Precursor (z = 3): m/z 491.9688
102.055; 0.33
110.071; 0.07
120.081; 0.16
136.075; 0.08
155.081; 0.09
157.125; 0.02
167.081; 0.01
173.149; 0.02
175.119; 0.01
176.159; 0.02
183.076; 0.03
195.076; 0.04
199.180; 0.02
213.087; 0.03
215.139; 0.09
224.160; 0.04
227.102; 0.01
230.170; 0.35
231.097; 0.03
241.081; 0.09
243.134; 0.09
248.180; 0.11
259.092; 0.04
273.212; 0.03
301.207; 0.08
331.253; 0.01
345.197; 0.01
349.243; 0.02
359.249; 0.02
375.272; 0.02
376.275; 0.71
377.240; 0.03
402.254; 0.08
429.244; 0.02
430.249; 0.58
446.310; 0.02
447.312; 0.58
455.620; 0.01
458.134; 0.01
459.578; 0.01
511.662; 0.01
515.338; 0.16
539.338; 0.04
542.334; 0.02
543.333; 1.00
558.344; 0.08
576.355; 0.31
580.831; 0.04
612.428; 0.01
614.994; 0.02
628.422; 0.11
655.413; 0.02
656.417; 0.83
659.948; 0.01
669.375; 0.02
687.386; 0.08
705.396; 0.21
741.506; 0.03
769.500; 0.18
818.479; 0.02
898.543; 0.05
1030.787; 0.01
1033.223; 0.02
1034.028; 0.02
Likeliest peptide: (+229.16)-AELLLEEAK(+229.16)
Certainty: very strong
Precursor error: -0.7 ppm
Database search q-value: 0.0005
Species: Mus musculus
Order taken from the database: none
Assignments:
* 102.055 = immonium E
* 215.139 = int EL-CO
* 224.160 = y2++
* 230.170 = cleaved tag
* 231.097 = int EE-CO
* 241.081 = int EE-H2O
* 243.134 = int EL
* 259.092 = int EE
* 273.212 = a1
* 301.207 = b1
* 359.249 = y1-NH3
* 376.275 = y1
* 402.254 = a2
* 430.249 = b2
* 447.312 = y2
* 515.338 = a3
* 543.333 = b3
* 558.344 = y3-H2O
* 576.355 = y3
* 628.422 = a4
* 656.417 = b4
* 687.386 = y4-H2O
* 705.396 = y4
* 741.506 = a5
* 769.500 = b5
* 818.479 = y5
* 898.543 = b6

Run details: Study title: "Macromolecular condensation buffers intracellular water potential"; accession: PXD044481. This sample is of Mus musculus origin. The protein sample was treated with trypsin for digestion. Mass spectrometer Q Exactive, fragmentation HCD.